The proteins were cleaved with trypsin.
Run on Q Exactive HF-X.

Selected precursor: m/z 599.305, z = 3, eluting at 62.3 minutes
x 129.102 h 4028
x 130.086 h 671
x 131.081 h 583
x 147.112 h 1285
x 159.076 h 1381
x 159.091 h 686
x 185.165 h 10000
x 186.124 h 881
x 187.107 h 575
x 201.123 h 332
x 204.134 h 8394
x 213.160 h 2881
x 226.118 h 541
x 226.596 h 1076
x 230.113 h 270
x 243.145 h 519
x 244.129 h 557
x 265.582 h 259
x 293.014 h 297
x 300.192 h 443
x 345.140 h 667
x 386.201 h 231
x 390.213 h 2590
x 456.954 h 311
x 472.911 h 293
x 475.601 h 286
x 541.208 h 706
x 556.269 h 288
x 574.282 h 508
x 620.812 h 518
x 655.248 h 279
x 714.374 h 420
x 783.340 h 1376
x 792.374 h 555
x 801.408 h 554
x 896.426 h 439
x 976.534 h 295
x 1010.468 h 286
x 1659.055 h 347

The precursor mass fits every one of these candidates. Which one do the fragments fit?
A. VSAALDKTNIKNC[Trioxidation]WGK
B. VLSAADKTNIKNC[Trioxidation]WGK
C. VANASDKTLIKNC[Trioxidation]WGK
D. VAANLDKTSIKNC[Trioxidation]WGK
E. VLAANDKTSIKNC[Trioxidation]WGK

Option: B; peptide: VLSAADKTNIKNC[Trioxidation]WGK. Matched b and y ions per candidate: 10 for A, 12 for B, 7 for C, 7 for D and 9 for E.

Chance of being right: 0.90
Fragment annotation: [(185.17, "a2"), (204.13, "y2"), (129.10, "y1-18"), (213.16, "b2"), (390.21, "y3"), (159.08, "internal-SA"), (783.34, "y6"), (147.11, "y1"), (186.12, "y2-18"), (541.21, "y4"), (159.09, "imm. W"), (130.09, "y1-17"), (345.14, "internal-SAAD"), (131.08, "internal-SA-28"), (187.11, "y2-17"), (244.13, "internal-DK"), (792.37, "y14^2"), (243.15, "internal-KN"), (300.19, "b3"), (896.43, "y7"), (201.12, "internal-LS"), (556.27, "y9^2"), (1010.47, "y8"), (655.25, "y5"), (230.11, "internal-SAA"), (386.20, "internal-AADK")]